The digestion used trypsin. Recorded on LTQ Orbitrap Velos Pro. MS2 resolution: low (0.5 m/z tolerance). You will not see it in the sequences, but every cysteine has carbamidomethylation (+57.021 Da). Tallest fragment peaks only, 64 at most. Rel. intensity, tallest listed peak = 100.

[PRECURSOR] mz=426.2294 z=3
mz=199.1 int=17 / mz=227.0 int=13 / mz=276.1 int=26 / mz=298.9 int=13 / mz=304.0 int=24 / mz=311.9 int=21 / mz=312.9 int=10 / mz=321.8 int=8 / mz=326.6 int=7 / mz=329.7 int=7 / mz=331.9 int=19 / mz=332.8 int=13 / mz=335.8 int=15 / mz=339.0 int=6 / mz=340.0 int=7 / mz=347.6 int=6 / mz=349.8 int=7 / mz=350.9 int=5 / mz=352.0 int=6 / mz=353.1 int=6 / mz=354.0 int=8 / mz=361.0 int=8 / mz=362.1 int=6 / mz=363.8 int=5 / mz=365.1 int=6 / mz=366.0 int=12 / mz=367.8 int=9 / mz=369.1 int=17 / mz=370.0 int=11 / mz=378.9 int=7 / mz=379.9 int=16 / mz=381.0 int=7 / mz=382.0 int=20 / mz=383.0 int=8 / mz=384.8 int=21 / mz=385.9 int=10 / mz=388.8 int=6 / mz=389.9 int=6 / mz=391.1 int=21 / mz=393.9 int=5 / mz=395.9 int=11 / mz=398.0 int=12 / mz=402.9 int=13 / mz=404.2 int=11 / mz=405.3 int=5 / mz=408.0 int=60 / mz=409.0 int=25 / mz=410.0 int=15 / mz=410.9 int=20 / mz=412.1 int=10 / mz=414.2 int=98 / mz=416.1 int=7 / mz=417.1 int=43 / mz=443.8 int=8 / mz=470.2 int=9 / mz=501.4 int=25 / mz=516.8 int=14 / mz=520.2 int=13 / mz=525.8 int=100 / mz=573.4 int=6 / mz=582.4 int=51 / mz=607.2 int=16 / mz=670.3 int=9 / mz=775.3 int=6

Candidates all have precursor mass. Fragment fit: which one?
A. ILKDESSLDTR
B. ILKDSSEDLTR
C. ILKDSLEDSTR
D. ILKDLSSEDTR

D, which is ILKDLSSEDTR. Matched b and y fragment ions: 10 for A, 9 for B, 12 for C and 16 for D.

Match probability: 99%
Explained peaks: 276.1 [y(2)] | 391.1 [y(3)] | 520.2 [y(4)] | 607.2 [y(5)] | 304.0 [y(5)(2+)] | 347.6 [y(6)(2+)] | 525.8 [y(9)(2+)] | 582.4 [y(10)(2+)] | 227.0 [b(2)] | 470.2 [b(4)] | 670.3 [b(6)] | 335.8 [b(6)(2+)] | 443.8 [b(8)(2+)] | 501.4 [b(9)(2+)] | 199.1 [a(2)]